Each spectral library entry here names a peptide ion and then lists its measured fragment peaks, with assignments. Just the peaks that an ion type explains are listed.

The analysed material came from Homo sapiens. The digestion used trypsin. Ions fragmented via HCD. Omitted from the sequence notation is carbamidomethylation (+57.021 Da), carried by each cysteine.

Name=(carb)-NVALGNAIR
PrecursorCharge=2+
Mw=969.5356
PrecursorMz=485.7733
mz;INTENSITY;annotation
158.056;791;b1
158.092;106;y1-NH3
175.119;556;y1
229.133;162;a2
257.125;838;b2
288.203;139;y2
311.136;102;b3-NH3
328.163;358;b3
476.769;166;parent-H2O++
530.306;993;y5
626.360;107;y6-NH3
643.390;954;y6
714.427;1000;y7
813.497;191;y8
ID confidence: near certain

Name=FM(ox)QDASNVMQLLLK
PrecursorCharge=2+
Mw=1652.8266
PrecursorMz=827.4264
mz;INTENSITY;annotation
120.081;572;imm(F)
129.103;228;y1-H2O
130.087;208;y1-NH3
147.113;508;y1
214.118;71;internal NV
231.113;209;b2-CH4SO
244.095;69;internal QD
260.198;676;y2
276.101;68;internal M(ox)Q
295.112;1000;b2
359.175;207;b3-CH4SO
373.282;460;y3
423.170;132;b3
486.368;345;y4
538.198;452;b4
581.242;70;a5
609.235;129;b5
614.427;262;y5
745.469;779;y6
844.531;209;y7
958.579;336;y8
1045.612;730;y9
1116.656;511;y10
1231.690;475;y11
1342.707;334;y12-NH3
1359.724;591;y12
ID confidence: very likely

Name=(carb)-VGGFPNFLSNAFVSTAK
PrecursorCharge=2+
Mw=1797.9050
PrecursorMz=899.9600
mz;INTENSITY;annotation
120.081;1000;imm(F)
129.103;470;y1-H2O
130.087;191;y1-NH3
143.082;169;b1
147.113;375;y1
200.103;304;b2
200.140;143;y2-H2O
201.124;189;y2-NH3
257.125;813;b3
359.171;307;internal FPN
406.232;237;y4
698.373;264;y13++
837.460;230;y8
924.485;435;y9
1037.563;282;y10
1184.627;219;y11
1395.732;469;y13
ID confidence: near certain